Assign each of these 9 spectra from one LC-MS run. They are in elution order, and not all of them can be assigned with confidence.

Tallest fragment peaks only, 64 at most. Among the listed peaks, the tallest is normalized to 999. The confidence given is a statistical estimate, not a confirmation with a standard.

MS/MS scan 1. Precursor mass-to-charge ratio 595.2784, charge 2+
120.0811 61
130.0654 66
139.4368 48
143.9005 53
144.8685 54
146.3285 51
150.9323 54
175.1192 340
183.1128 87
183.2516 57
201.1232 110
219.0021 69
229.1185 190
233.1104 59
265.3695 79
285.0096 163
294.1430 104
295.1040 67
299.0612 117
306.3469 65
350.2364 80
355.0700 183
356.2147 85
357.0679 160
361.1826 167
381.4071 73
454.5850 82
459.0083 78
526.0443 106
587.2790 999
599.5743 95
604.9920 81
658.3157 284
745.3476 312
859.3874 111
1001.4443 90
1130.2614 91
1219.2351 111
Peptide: LDTNSAPEADR at M+1 - firm
Elemental formula: C47H77N15O21 | Share of listed intensity explained: 51% | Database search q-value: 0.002 | Organism: Candidatus Thiodictyon | Measured neutral mass: 1188.542 Da (M+1 peak)
Matched peaks: 175.1192 (y1) | 361.1826 (y3) | 587.2790 (y5) | 294.1430 (y5^2) | 658.3157 (y6) | 745.3476 (y7) | 859.3874 (y8) | 229.1185 (b2) | 201.1232 (a2)

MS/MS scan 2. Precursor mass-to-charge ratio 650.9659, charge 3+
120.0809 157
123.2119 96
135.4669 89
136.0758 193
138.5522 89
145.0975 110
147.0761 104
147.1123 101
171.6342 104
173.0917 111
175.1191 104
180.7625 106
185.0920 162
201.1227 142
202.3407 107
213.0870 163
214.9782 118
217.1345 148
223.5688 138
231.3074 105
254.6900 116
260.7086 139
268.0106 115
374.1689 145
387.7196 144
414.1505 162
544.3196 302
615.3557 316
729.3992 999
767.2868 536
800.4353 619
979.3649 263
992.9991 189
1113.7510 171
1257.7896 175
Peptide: PFEYDDPDATANANLAAR - good
Elemental formula: C84H123N23O31 | Share of listed intensity explained: 63% | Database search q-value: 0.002 | Organism: Candidatus Thiodictyon | Measured neutral mass: 1949.876 Da
Matched peaks: 175.1191 (y1) | 544.3196 (y5) | 615.3557 (y6) | 729.3992 (y7) | 800.4353 (y8) | 374.1689 (b3) | 767.2868 (b6) | 979.3649 (b8) | 217.1345 (a2) | 145.0975 (internal-AT-CO) | 173.0917 (internal-AT) | 185.0920 (internal-DP-CO) | 213.0870 (internal-DP) | 120.0809 (imm F) | 136.0758 (imm Y)

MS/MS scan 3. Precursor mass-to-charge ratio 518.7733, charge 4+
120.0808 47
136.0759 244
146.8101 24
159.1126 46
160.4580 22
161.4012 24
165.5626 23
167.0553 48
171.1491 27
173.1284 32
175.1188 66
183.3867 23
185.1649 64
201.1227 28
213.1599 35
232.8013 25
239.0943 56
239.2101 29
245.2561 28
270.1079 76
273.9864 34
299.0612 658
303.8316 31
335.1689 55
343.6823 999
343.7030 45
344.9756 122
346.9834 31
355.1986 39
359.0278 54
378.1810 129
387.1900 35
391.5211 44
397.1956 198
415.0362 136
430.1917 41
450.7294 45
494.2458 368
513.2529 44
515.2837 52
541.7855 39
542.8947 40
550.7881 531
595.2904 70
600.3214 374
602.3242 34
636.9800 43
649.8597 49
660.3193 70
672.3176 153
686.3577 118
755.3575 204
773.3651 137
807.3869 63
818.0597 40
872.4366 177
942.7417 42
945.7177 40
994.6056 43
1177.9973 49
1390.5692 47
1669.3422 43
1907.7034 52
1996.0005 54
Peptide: KGDELETVVLSVDPERER at M+1 - firm
Elemental formula: C87H147N25O33 | Share of listed intensity explained: 55% | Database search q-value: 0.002 | Organism: Candidatus Thiodictyon | Measured neutral mass: 2071.064 Da (M+1 peak)
Matched peaks: 175.1188 (y1) | 686.3577 (y5) | 343.6823 (y5^2) | 450.7294 (y7^2) | 494.2458 (y8^2) | 550.7881 (y9^2) | 600.3214 (y10^2) | 649.8597 (y11^2) | 430.1917 (b4) | 672.3176 (b6) | 773.3651 (b7) | 387.1900 (b7^2) | 872.4366 (b8) | 335.1689 (y5-NH3^2) | 541.7855 (y9-H2O^2) | 755.3575 (b7-H2O) | 378.1810 (b7-H2O^2) | 173.1284 (internal-TV-CO) | 185.1649 (internal-VL-CO) | 201.1227 (internal-TV) | 213.1599 (internal-VL)

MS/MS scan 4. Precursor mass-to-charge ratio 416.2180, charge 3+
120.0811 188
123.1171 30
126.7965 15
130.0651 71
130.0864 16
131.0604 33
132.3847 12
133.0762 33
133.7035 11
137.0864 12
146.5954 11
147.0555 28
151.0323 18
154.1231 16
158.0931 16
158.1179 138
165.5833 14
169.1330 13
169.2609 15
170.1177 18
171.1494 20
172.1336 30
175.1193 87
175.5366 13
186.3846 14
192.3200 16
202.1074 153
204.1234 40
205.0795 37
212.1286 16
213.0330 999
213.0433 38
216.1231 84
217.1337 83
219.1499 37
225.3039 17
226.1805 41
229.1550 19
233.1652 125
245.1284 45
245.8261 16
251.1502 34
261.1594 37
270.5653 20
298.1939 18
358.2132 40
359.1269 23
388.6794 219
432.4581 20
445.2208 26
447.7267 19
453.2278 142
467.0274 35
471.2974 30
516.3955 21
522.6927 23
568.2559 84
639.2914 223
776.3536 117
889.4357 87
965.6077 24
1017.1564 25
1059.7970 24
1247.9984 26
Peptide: PFILHADFMR - firm
Elemental formula: C59H87N15O13S | Share of listed intensity explained: 35% | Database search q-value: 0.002 | Organism: Candidatus Thiodictyon | Measured neutral mass: 1245.632 Da
Matched peaks: 175.1193 (y1) | 453.2278 (y3) | 568.2559 (y4) | 639.2914 (y5) | 776.3536 (y6) | 388.6794 (y6^2) | 889.4357 (y7) | 445.2208 (y7^2) | 245.1284 (b2) | 358.2132 (b3) | 471.2974 (b4) | 158.0931 (y1-NH3) | 217.1337 (a2) | 120.0811 (imm F)

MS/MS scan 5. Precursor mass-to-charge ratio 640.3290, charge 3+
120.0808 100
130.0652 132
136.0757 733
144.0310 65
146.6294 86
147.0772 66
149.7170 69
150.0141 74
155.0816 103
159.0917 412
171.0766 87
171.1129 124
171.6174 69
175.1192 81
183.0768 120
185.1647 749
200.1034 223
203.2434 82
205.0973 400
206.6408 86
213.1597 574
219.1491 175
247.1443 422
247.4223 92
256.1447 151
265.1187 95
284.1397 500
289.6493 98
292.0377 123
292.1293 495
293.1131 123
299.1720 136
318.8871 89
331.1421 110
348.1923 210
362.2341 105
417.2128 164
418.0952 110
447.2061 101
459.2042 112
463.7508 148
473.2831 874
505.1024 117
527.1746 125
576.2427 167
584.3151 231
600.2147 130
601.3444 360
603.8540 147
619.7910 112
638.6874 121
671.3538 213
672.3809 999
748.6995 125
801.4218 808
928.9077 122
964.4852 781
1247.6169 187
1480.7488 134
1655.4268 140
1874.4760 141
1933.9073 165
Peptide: LVAQMQPWYEAQGLQR at M+1 - firm
Elemental formula: C86H132N24O24S | Share of listed intensity explained: 62% | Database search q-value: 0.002 | Organism: Candidatus Thiodictyon | Measured neutral mass: 1917.965 Da (M+1 peak)
Matched peaks: 175.1192 (y1) | 473.2831 (y4) | 601.3444 (y5) | 672.3809 (y6) | 801.4218 (y7) | 964.4852 (y8) | 1247.6169 (y10) | 213.1597 (b2) | 671.3538 (b6) | 584.3151 (y5-NH3) | 185.1647 (a2) | 171.1129 (internal-VA) | 200.1034 (internal-AQ) | 256.1447 (internal-PW-CO) | 265.1187 (internal-YE-CO) | 284.1397 (internal-PW) | 293.1131 (internal-YE) | 299.1720 (internal-VAQ) | 331.1421 (internal-AQM) | 447.2061 (internal-PWY) | 459.2042 (internal-AQMQ) | 576.2427 (internal-PWYE) | 136.0757 (imm Y) | 159.0917 (imm W)

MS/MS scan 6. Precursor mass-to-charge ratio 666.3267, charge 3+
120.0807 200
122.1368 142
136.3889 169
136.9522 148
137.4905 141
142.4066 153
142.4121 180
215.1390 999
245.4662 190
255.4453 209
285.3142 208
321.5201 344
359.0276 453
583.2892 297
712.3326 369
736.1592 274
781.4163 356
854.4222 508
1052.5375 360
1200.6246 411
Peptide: VERPADLEAAMTEAFAM(+15.99)K at M+1 - tentative
Measured neutral mass: 1995.958 Da (M+1 peak)
Matched peaks: 583.2892 (y5) | 712.3326 (y6) | 781.4163 (b7) | 1052.5375 (b10) | 120.0807 (imm F)

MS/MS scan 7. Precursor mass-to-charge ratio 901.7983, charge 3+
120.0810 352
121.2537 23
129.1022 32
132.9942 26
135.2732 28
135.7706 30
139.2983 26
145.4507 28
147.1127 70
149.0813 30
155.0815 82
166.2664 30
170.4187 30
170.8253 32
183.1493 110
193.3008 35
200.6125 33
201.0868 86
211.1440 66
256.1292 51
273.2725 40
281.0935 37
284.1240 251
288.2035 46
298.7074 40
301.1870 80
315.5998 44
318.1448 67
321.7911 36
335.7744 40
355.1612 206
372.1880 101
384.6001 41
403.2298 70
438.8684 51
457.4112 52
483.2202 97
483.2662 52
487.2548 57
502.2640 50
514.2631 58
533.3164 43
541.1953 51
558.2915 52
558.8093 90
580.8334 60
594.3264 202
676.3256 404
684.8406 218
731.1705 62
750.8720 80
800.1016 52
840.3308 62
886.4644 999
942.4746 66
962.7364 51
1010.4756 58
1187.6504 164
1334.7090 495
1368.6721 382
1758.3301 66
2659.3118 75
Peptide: IPGYKPLFEAAFPGEAQPISADNAAK at M+1 - good
Elemental formula: C125H188N30O37 | Share of listed intensity explained: 71% | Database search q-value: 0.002 | Organism: Candidatus Thiodictyon | Measured neutral mass: 2702.373 Da (M+1 peak)
Matched peaks: 147.1127 (y1) | 403.2298 (y4) | 676.3256 (y7) | 886.4644 (y9) | 1368.6721 (y14) | 684.8406 (y14^2) | 211.1440 (b2) | 558.8093 (b10^2) | 1187.6504 (b11) | 594.3264 (b11^2) | 1334.7090 (b12) | 129.1022 (y1-H2O) | 183.1493 (a2) | 155.0815 (internal-PG) | 201.0868 (internal-EA) | 284.1240 (internal-PGE) | 318.1448 (internal-PGY) | 355.1612 (internal-PGEA) | 483.2202 (internal-PGEAQ) | 487.2548 (internal-PLFE) | 558.2915 (internal-PLFEA) | 120.0810 (imm F)

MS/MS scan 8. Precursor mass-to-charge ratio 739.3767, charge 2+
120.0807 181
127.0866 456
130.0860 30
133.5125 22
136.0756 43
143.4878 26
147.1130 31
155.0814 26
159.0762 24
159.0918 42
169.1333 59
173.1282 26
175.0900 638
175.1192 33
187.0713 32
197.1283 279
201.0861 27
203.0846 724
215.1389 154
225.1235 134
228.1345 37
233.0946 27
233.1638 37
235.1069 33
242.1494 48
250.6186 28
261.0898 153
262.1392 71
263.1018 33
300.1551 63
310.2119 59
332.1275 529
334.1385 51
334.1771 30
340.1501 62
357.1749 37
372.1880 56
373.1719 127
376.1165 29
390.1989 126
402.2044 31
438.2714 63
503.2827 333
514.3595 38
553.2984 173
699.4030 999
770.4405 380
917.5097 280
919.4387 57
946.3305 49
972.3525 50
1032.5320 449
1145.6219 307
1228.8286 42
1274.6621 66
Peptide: AMEIDFAPVLQDK at M+1 - firm
Elemental formula: C66H105N15O21S | Share of listed intensity explained: 80% | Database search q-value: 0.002 | Measured neutral mass: 1476.739 Da (M+1 peak)
Matched peaks: 147.1130 (y1) | 262.1392 (y2) | 390.1989 (y3) | 503.2827 (y4) | 699.4030 (y6) | 770.4405 (y7) | 917.5097 (y8) | 1032.5320 (y9) | 1145.6219 (y10) | 1274.6621 (y11) | 203.0846 (b2) | 332.1275 (b3) | 130.0860 (y1-NH3) | 372.1880 (y3-H2O) | 373.1719 (y3-NH3) | 175.0900 (a2) | 169.1333 (internal-PV-CO) | 197.1283 (internal-PV) | 233.0946 (internal-ME-CO) | 235.1069 (internal-DF-CO) | 242.1494 (internal-LQ) | 261.0898 (internal-ME) | 263.1018 (internal-DF) | 310.2119 (internal-PVL) | 334.1385 (internal-DFA) | 357.1749 (internal-LQD) | 438.2714 (internal-PVLQ) | 553.2984 (internal-PVLQD) | 120.0807 (imm F)

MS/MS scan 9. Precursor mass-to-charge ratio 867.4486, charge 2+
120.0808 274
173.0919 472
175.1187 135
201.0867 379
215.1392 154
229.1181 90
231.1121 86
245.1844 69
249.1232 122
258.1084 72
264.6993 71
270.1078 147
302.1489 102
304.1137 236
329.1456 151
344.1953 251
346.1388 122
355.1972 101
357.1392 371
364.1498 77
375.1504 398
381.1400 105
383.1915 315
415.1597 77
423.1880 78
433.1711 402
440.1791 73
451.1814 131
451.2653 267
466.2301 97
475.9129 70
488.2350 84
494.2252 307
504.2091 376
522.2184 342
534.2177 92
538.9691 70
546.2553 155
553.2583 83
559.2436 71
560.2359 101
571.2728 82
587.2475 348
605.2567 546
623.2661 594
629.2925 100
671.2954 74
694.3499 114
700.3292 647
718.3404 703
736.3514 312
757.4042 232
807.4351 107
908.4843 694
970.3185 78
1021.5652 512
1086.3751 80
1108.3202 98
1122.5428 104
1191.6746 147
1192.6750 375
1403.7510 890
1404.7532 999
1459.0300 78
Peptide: AEQPDGLITIQDYIR at M+2 - good
Elemental formula: C76H122N20O26 | Share of listed intensity explained: 39% | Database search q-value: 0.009 | Organism: Candidatus Thiodictyon | Measured neutral mass: 1732.883 Da (M+2 peak)
Matched peaks: 175.1187 (y1) | 451.2653 (y3) | 694.3499 (y5) | 807.4351 (y6) | 908.4843 (y7) | 1021.5652 (y8) | 1191.6746 (y10) | 1403.7510 (y12) | 201.0867 (b2) | 329.1456 (b3) | 757.4042 (y13-H2O^2) | 173.0919 (a2) | 270.1078 (internal-PDG) | 383.1915 (internal-PDGL) | 1192.6750 (y10 isotope) | 1404.7532 (y12 isotope)

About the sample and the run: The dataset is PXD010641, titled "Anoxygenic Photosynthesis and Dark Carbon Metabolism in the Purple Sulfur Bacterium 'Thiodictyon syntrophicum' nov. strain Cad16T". The sample comes from Candidatus Thiodictyon syntrophicum str. Cad16. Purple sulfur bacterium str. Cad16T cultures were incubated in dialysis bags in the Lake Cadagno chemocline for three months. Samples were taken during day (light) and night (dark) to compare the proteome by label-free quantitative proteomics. Sample conditions: strain: Cad16T; genome: GCA_002813775.1; material: cells from in situ dialysis bag culture; medium: autotrophic Pfennig's medium II; setting: Lake Cadagno chemocline, in situ. For digestion, trypsin was used. MS2 spectra: HCD, acquired on Q Exactive.